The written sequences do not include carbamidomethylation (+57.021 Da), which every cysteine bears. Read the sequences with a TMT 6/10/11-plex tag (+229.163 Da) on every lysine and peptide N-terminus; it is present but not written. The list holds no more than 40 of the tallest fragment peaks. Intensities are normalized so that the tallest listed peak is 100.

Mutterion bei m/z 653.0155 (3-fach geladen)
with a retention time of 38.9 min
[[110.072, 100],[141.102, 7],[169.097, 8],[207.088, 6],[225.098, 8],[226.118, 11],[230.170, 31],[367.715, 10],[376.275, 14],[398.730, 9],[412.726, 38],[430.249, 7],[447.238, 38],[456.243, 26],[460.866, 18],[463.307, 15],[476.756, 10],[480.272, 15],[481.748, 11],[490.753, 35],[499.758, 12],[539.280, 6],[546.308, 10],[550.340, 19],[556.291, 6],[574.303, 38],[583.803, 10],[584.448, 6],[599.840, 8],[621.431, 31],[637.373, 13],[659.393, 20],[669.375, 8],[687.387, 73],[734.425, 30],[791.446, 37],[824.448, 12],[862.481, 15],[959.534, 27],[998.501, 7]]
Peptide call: AEGSLHSSPAGPSSSK
Probability correct: 99%
Modifications: only the fixed ones | Monoisotopic mass: 1956.0318 Da | Precursor mass error: -3.6 ppm | Bond coverage: 13 of 15 | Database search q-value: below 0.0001 | Observed mass: 1956.025 Da | Stretches of unproven order: A1-E2, G3-S4
Identified fragments:
[[110.072, 100] "immonium H",[141.102, 7] "int. PA-CO",[169.097, 8] "int. PA",[207.088, 6] "int. HS-H2O",[225.098, 8] "int. HS",[226.118, 11] "int. PAG",[230.170, 31] "intact tag",[367.715, 10] "y5++",[376.275, 14] "y1",[398.730, 9] "unassigned",[412.726, 38] "b6++",[430.249, 7] "b2",[447.238, 38] "b7-H2O++",[456.243, 26] "b7++",[460.866, 18] "unassigned",[463.307, 15] "y2",[476.756, 10] "unassigned",[480.272, 15] "y8++",[481.748, 11] "unassigned",[490.753, 35] "b8-H2O++",[499.758, 12] "b8++",[539.280, 6] "b9-H2O++",[546.308, 10] "a4",[550.340, 19] "y3",[556.291, 6] "b4-H2O",[574.303, 38] "b4",[583.803, 10] "b10++",[584.448, 6] "unassigned",[599.840, 8] "unassigned",[621.431, 31] "unassigned",[637.373, 13] "y4",[659.393, 20] "a5",[669.375, 8] "b5-H2O",[687.387, 73] "b5",[734.425, 30] "y5",[791.446, 37] "y6",[824.448, 12] "b6",[862.481, 15] "y7",[959.534, 27] "y8",[998.501, 7] "b8"]

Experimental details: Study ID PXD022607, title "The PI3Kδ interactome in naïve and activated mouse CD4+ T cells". The material is from Mus musculus. Experimental condition: material: CD4+ T cell blasts; extract: streptavidin affinity purification; mixed: p110δ-AviTag vs control pull-down, unstimulated vs TCR-stimulated. Proteins were proteolysed with trypsin. The fragmentation method was HCD, and the measurements were made on Q Exactive Plus.